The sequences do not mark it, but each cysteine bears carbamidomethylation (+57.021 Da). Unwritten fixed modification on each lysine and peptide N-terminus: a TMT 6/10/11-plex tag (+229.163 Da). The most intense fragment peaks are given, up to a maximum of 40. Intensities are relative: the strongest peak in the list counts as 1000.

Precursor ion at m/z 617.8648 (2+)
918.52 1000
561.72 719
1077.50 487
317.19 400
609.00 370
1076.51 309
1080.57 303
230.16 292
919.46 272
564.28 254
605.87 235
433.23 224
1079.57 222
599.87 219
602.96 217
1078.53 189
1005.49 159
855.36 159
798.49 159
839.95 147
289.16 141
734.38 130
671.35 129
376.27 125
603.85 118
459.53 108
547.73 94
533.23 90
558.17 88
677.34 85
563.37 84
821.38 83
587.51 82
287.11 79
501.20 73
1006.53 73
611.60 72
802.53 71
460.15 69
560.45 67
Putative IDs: {"SPSGLMGK": "firm, 99%"}
PTMs: only the fixed ones; Calculated mass: 1233.7157 Da; Backbone bonds with an ion: 7 of 7; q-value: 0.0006; Order not fixed by the main ion series: none
Fragment annotation: a1 = 289.16 | b1 = 317.19 | y1 = 376.27 | y2 = 433.23 | y7++ = 460.15 | b3 = 501.20 | b4 = 558.17 | y3 = 564.28 | precursor-H2O++ = 609.00 | b5 = 671.35 | y4 = 677.34 | y5 = 734.38 | b6 = 802.53 | y6 = 821.38 | y7 = 918.52 | y7 isotope = 919.46

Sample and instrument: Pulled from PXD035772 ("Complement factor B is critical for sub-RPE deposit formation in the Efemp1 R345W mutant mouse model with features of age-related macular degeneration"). The material is from Mus musculus. Proteins were proteolysed with trypsin. Fragment spectra were generated by CID and measured on Orbitrap Fusion Lumos. Expect fragment mass errors of up to 0.5 m/z.